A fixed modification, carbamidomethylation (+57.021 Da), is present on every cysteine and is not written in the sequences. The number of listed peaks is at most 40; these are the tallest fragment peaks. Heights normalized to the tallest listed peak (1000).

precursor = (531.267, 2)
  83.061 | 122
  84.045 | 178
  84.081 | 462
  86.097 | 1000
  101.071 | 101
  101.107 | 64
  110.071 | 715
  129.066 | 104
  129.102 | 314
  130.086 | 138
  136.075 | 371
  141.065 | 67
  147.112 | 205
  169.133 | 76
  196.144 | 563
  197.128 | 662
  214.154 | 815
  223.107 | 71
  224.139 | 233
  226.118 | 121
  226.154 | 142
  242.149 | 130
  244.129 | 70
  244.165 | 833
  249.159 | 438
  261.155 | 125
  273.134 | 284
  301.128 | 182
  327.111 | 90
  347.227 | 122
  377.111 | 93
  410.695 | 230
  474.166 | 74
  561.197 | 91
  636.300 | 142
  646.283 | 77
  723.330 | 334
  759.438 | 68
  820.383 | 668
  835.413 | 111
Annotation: y1 = 147.112 | y3 = 347.227 | y5 = 636.300 | y6 = 723.330 | y7 = 820.383 | y7^2 = 410.695 | b2 = 242.149 | y1-H2O = 129.102 | y1-NH3 = 130.086 | b2-H2O = 224.139 | a1 = 101.071 | a2 = 214.154 | internal-SCE = 377.111 | internal-PSCE = 474.166 | internal-PSCES = 561.197 | immonium E-H2O = 84.045 | immonium K-NH3 = 84.081 | immonium L/I = 86.097 | immonium K = 101.107
Possible identities:
1. QLPSCESLK (almost certain, 99%)
Explained intensity: 50%; Backbone bonds with an ion: 5 of 8

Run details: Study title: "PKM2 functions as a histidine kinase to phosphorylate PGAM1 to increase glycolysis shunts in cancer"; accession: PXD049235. The sample originates from Homo sapiens. PGAM1 immunoprecipitated from A549 cells, SDS-PAGE, in-gel reduction, alkylation and trypsin/chymotrypsin digestion; nano-LC C18 (Easy-nLC 1200) on Q Exactive, positive mode, data-dependent HCD, m/z 300-1800. Sample details: strain: A549; material: cells; extract: PGAM1 immunoprecipitate, in-gel digest. Proteolytic enzyme: trypsin. Measured on Q Exactive HF (HCD).